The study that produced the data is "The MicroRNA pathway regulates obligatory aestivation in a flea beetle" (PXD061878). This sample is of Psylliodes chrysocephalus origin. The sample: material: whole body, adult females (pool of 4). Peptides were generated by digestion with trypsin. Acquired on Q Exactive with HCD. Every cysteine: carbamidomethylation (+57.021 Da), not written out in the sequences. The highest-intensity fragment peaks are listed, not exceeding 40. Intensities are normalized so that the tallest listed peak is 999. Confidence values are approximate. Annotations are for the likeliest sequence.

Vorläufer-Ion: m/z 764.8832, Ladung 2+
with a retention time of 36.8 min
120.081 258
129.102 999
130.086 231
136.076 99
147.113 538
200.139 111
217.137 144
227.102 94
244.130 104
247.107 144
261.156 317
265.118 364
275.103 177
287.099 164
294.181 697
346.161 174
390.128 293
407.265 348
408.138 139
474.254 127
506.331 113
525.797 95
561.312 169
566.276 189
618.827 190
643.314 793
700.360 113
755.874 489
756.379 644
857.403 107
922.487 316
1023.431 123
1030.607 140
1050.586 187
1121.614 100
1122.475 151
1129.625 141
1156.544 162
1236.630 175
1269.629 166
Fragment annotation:
y1	147.113
y2	294.181
y3	407.265
y4	506.331
y8	922.487
y9	1050.586
y9^2+	525.797
y10	1121.614
y10^2+	561.312
y11	1236.630
y11^2+	618.827
y12^2+	700.360
b3	408.138
b9	1023.431
b10	1122.475
y1-18	129.102
y1-17	130.086
b2-18	275.103
b3-18	390.128
a2	265.118
precursor-18^2+	755.874
precursor-17^2+	756.379
AK internal	200.139
KD internal	244.130
imm(F)	120.081
imm(Y)	136.076
Rank 1: EYDAKDDSVVLFK
Reliability: 0.99
Other contenders: none in contention
Molecular formula: C69H105N15O24; Share of listed intensity explained: 72%; Cleavages seen: 9 of 12; Species: Psylliodes chrysocephalus; Measured neutral mass: 1527.752 Da; Residues whose order the peaks leave open: D6-V9